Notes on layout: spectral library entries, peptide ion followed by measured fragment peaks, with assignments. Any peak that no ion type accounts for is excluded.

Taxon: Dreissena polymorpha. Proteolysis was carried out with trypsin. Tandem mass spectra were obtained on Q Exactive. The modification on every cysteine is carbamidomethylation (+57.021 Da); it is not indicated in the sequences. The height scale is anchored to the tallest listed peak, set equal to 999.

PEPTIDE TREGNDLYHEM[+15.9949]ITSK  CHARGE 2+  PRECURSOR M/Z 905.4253
873.426;999 precursor-CH4SO(2+)
608.268;418 b10(2+)
949.436;366 b8
673.288;352 b6
681.786;342 b11(2+)
1215.538;235 b10
1086.501;219 b9
335.192;217 y3
531.314;155 y5-CH4SO
786.371;149 b7
543.751;147 b9(2+)
738.332;87 b12(2+)
921.440;79 a8
129.103;72 y1-H2O
448.275;71 y4
234.145;69 y2
595.306;66 y5
896.912;65 precursor-NH3(2+)
724.345;62 y6
896.425;53 precursor-H2O(2+)
1298.566;52 b11-CH4SO
779.848;50 b13-H2O(2+)
Certainty: confident, 99%

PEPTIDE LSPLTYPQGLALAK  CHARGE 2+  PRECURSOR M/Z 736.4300
797.487;999 y8
1061.599;419 y10
312.191;338 internal PLT
960.553;319 y9
294.181;296 internal PLT-H2O
572.378;125 y6
402.270;122 y4
467.263;102 internal PQGLA
280.165;101 b3-H2O
396.223;93 internal PQGL
201.123;92 b2
147.112;91 y1
218.150;90 y2
1174.683;89 y11
627.366;85 y12-H2O(2+)
580.344;79 internal PQGLAL
173.128;75 a2
136.076;66 immonium Y
1271.727;65 y12
129.102;61 y1-H2O
636.373;60 y12(2+)
283.139;52 internal PQG
Certainty: confident, 99%

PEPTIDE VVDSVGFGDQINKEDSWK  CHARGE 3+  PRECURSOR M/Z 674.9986
171.149;999 a2
199.144;366 b2
906.430;258 y7
762.360;253 y13(2+)
284.125;230 internal VDS-H2O
1319.625;207 y11
147.113;180 y1
159.092;177 immonium W
420.225;175 y3
383.192;147 b4-H2O
333.192;132 y2
203.066;127 internal DS
664.297;127 y5
1019.519;124 y8
1523.720;112 y13
660.318;110 y11(2+)
535.254;110 y4
359.157;108 internal DSVG
733.855;102 y12(2+)
215.103;100 internal VD
177.102;98 internal GF-CO
314.173;94 b3
302.136;85 internal VDS
792.384;83 y6
159.113;82 internal SV-CO
1130.554;80 y9-NH3
401.206;72 b4
1147.568;72 y9
205.097;71 internal GF
912.928;70 y16(2+)
811.899;68 y14(2+)
1262.607;63 y10
377.149;61 internal GFGD
187.108;59 internal SV
Certainty: confident, 99%